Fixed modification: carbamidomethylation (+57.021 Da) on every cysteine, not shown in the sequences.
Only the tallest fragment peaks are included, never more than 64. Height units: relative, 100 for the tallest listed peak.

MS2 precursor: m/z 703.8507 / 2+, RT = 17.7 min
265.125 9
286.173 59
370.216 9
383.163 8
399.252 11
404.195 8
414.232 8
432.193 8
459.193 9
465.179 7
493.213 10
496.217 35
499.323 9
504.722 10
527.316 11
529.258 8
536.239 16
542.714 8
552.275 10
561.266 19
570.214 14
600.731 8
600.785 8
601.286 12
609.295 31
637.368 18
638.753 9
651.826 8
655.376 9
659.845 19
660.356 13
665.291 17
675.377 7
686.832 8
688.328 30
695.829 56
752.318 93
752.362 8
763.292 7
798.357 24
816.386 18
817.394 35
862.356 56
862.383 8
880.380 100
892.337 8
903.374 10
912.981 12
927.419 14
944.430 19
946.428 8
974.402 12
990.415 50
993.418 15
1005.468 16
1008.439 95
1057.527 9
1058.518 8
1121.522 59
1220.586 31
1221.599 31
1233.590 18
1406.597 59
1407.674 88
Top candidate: TALLQQSENQM(ox)K [fairly confident, 90%]
Mods: oxidation on M11; Molecular formula: C57H99N17O22S; Precursor error: -0.2 ppm; Share of listed intensity explained: 41%; Bonds covered: 5 of 11; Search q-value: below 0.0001; Order not shown by the fragments: T1-L3, E8-K12
Peak annotations:
286.173 b3
404.195 y3-H2O
499.323 a5
504.722 y8²⁺
527.316 b5
561.266 y9²⁺
609.295 y10-NH3²⁺
637.368 b6-H2O
655.376 b6
665.291 y5
688.328 y6-CH4SO
752.318 y6
816.386 y7-CH4SO
880.380 y7
1008.439 y8
1057.527 y9-CH4SO
1121.522 y9

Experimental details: Proteolytic enzyme: trypsin. Tandem mass spectra were obtained on timsTOF Pro.